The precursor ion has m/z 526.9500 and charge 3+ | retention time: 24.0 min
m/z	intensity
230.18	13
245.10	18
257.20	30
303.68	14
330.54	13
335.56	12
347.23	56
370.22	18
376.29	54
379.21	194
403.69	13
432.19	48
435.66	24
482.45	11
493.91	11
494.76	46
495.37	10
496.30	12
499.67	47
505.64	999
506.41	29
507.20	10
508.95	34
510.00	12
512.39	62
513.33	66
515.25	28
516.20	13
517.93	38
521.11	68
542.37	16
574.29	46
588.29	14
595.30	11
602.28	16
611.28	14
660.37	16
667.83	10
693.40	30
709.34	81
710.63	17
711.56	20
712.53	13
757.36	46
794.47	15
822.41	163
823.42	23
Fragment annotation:
mz,ion
376.29,y1
513.33,y2
257.20,y2 2+
757.36,y4
379.21,y4 2+
435.66,y5 2+
574.29,y7 2+
432.19,b2
709.34,b4
822.41,b5
823.42,b5 13C
Hits:
1. [TMT6plex]-SN[Deamidated]YNLPM[Oxidation]HK[TMT6plex], probability 98%
Mods: a TMT 6/10/11-plex tag on the N-terminus, deamidation on N2, oxidation on M7 and a TMT 6/10/11-plex tag on K9 | Precursor error: +0.3 ppm | Protein match: Large ribosomal subunit protein uL4 (RPL4, P36578) | Order not fixed by the main ion series: S1-N2, Y3-N4, P6-M7

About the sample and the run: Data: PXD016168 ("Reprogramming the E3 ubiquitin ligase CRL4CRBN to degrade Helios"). The sample under study is from Homo sapiens. The sample: run type: fraction series; strain: Jurkat; material: cells; health: T-cell acute lymphoblastic leukemia cell line; time: 4 hours; tmt channels: vehicle (DMSO) x3, ALV1 1 µM, ALV2 1 µM; fraction: 3. Digested with trypsin. MS2 spectra: CID, acquired on Orbitrap Fusion Lumos. Fragments were measured at unit resolution, so match them within 0.5 m/z.